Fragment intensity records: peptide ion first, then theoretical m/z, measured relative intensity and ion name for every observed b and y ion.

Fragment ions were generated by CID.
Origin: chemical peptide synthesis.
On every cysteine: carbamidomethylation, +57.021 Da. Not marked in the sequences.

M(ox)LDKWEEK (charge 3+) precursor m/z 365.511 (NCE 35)
819.371   2 [b(6)], 719.372   1 [y(5)], 690.328   2 [b(5)], 591.277   6 [y(4)], 504.249   3 [b(4)],
474.710   62 [b(7)^2+], 474.245   62 [y(7)^2+], 417.703   100 [y(6)^2+], 410.189   12 [b(6)^2+], 405.198   14 [y(3)],
376.154   3 [b(3)], 360.190   26 [y(5)^2+], 345.668   17 [b(5)^2+], 296.142   10 [y(4)^2+], 276.155   20 [y(2)],
261.127   11 [b(2)], 252.628   2 [b(4)^2+], 203.103   2 [y(3)^2+], 147.113   6 [y(1)]

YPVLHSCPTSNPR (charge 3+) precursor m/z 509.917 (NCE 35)
1168.553   1 [y(10)], 1055.498   1 [b(9)], 1055.469   1 [y(9)], 918.410   1 [y(8)], 857.397   8 [b(7)],
831.378   1 [y(7)], 697.367   3 [b(6)], 682.841   100 [y(12)^2+], 677.316   2 [b(12)^2+], 671.347   40 [y(6)],
634.314   84 [y(11)^2+], 628.790   1 [b(11)^2+], 610.335   8 [b(5)], 584.780   15 [y(10)^2+], 574.294   6 [y(5)],
571.769   2 [b(10)^2+], 528.253   9 [b(9)^2+], 528.238   9 [y(9)^2+], 477.729   8 [b(8)^2+], 473.276   14 [b(4)],
473.247   14 [y(4)], 459.709   4 [y(8)^2+], 429.202   22 [b(7)^2+], 416.193   6 [y(7)^2+], 386.215   7 [y(3)],
360.192   4 [b(3)], 349.187   2 [b(6)^2+], 336.177   28 [y(6)^2+], 305.671   1 [b(5)^2+], 272.172   2 [y(2)],
261.123   8 [b(2)], 237.127   1 [y(4)^2+], 193.611   1 [y(3)^2+], 175.119   1 [y(1)]

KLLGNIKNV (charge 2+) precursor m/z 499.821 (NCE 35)
881.557   1 [b(8)], 870.541   34 [y(8)], 767.514   100 [b(7)], 757.457   49 [y(7)], 644.373   26 [y(6)],
639.419   40 [b(6)], 587.351   3 [y(5)], 526.335   8 [b(5)], 473.308   8 [y(4)], 441.282   35 [b(8)^2+],
435.774   1 [y(8)^2+], 412.292   4 [b(4)], 384.261   6 [b(7)^2+], 379.232   1 [y(7)^2+], 360.224   16 [y(3)],
355.270   12 [b(3)], 320.213   1 [b(6)^2+], 294.179   1 [y(5)^2+], 242.186   11 [b(2)], 237.158   1 [y(4)^2+],
232.129   30 [y(2)]

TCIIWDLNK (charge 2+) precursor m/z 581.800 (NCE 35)
1061.545   1 [y(8)], 1016.487   4 [b(8)], 902.444   35 [b(7)], 901.514   100 [y(7)], 789.360   29 [b(6)],
788.430   86 [y(6)], 675.346   64 [y(5)], 674.333   10 [b(5)], 531.276   6 [y(8)^2+], 489.267   24 [y(4)],
488.254   27 [b(4)], 451.261   1 [y(7)^2+], 394.719   1 [y(6)^2+], 375.170   40 [b(3)], 374.240   10 [y(3)],
338.177   1 [y(5)^2+], 262.086   40 [b(2)], 261.156   5 [y(2)], 245.137   1 [y(4)^2+]

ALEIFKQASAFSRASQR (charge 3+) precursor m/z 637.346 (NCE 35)
1293.684   1 [b(12)], 1206.652   1 [b(11)], 1080.554   1 [y(10)], 1059.583   1 [b(10)], 988.546   1 [b(9)],
922.485   1 [y(8)], 919.997   1 [y(16)^2+], 901.514   1 [b(8)], 868.460   2 [b(16)^2+], 863.455   65 [y(15)^2+],
851.448   1 [y(7)], 830.477   2 [b(7)], 804.431   1 [b(15)^2+], 798.934   49 [y(14)^2+], 760.915   1 [b(14)^2+],
742.392   100 [y(13)^2+], 725.396   1 [b(13)^2+], 704.380   1 [y(6)], 702.419   1 [b(6)], 668.858   31 [y(12)^2+],
647.346   1 [b(12)^2+], 617.348   2 [y(5)], 604.810   46 [y(11)^2+], 603.830   1 [b(11)^2+], 574.324   2 [b(5)],
540.781   15 [y(10)^2+], 530.295   1 [b(10)^2+], 505.262   4 [y(9)^2+], 461.247   5 [y(4)], 451.261   1 [b(8)^2+],
427.255   4 [b(4)], 426.228   1 [y(7)^2+], 390.210   1 [y(3)], 352.694   1 [y(6)^2+], 314.171   10 [b(3)],
309.178   1 [y(5)^2+], 303.178   1 [y(2)], 231.127   1 [y(4)^2+], 185.128   3 [b(2)]

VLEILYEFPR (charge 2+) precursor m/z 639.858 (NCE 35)
1179.641   1 [y(9)], 1104.598   1 [b(9)], 1066.557   27 [y(8)], 1007.545   15 [b(8)], 937.514   23 [y(7)],
860.476   23 [b(7)], 824.430   51 [y(6)], 731.434   18 [b(6)], 711.346   100 [y(5)], 590.324   4 [y(9)^2+],
568.370   46 [b(5)], 548.283   34 [y(4)], 533.782   8 [y(8)^2+], 469.261   6 [y(7)^2+], 455.286   26 [b(4)],
419.240   40 [y(3)], 412.719   1 [y(6)^2+], 356.177   4 [y(5)^2+], 342.202   17 [b(3)], 272.172   15 [y(2)],
213.160   10 [b(2)]

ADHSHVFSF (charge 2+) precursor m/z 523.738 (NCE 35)
975.432   1 [y(8)], 881.390   8 [b(8)], 860.405   2 [y(7)], 794.358   60 [b(7)], 723.346   7 [y(6)],
647.290   48 [b(6)], 636.314   2 [y(5)], 548.221   11 [b(5)], 499.255   4 [y(4)], 488.220   5 [y(8)^2+],
441.199   100 [b(8)^2+], 430.706   29 [y(7)^2+], 411.162   3 [b(4)], 400.187   16 [y(3)], 397.683   38 [b(7)^2+],
362.177   1 [y(6)^2+], 324.148   10 [b(6)^2+], 324.130   10 [b(3)], 274.614   1 [b(5)^2+], 253.118   42 [y(2)],
206.085   1 [b(4)^2+], 187.071   1 [b(2)], 166.086   11 [y(1)]

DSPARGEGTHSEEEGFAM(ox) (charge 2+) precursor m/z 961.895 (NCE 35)
1757.736   1 [b(17)], 1686.699   2 [b(16)], 1623.670   1 [y(15)], 1552.633   1 [y(14)], 1539.631   2 [b(15)],
1482.609   8 [b(14)], 1396.532   2 [y(13)], 1353.567   8 [b(13)], 1339.511   1 [y(12)], 1224.524   9 [b(12)],
1210.468   7 [y(11)], 1153.447   2 [y(10)], 1095.481   5 [b(11)], 1052.399   7 [y(9)], 1008.449   14 [b(10)],
915.340   5 [y(8)], 904.381   100 [y(17)^2+], 879.372   42 [b(17)^2+], 871.390   8 [b(9)], 860.865   23 [y(16)^2+],
843.853   30 [b(16)^2+], 812.339   2 [y(15)^2+], 776.820   2 [y(14)^2+], 770.343   19 [b(8)], 770.319   19 [b(15)^2+],
741.808   7 [b(14)^2+], 713.321   13 [b(7)], 699.265   4 [y(6)], 677.287   2 [b(13)^2+], 670.259   1 [y(12)^2+],
612.766   3 [b(12)^2+], 605.738   1 [y(11)^2+], 584.279   1 [b(6)], 577.227   1 [y(10)^2+], 570.223   3 [y(5)],
548.244   1 [b(11)^2+], 527.257   2 [b(5)], 526.703   1 [y(9)^2+], 504.728   1 [b(10)^2+], 441.180   3 [y(4)],
436.199   1 [b(9)^2+], 384.159   1 [y(3)], 371.156   1 [b(4)], 300.119   1 [b(3)]

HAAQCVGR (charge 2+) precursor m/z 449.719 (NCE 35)
761.372   38 [y(7)], 724.320   4 [b(7)], 690.335   100 [y(6)], 667.298   3 [b(6)], 619.298   15 [y(5)],
568.230   3 [b(5)], 491.239   14 [y(4)], 408.199   7 [b(4)], 381.190   2 [y(7)^2+], 362.663   5 [b(7)^2+],
334.153   1 [b(6)^2+], 331.209   9 [y(3)], 310.153   2 [y(5)^2+], 280.140   6 [b(3)], 246.123   1 [y(4)^2+],
232.140   3 [y(2)], 209.103   56 [b(2)], 175.119   8 [y(1)]

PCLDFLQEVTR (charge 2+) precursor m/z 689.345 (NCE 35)
1280.630   16 [y(10)], 1203.571   5 [b(10)], 1120.600   100 [y(9)], 1102.524   10 [b(9)], 1007.516   85 [y(8)],
1003.455   9 [b(8)], 892.489   73 [y(7)], 874.413   13 [b(7)], 746.354   26 [b(6)], 745.420   46 [y(6)],
640.819   20 [y(10)^2+], 633.270   25 [b(5)], 632.336   54 [y(5)], 560.803   2 [y(9)^2+], 504.278   27 [y(4)],
504.261   27 [y(8)^2+], 486.202   49 [b(4)], 375.235   12 [y(3)], 373.214   1 [y(6)^2+], 371.175   21 [b(3)],
276.167   10 [y(2)], 258.091   34 [b(2)]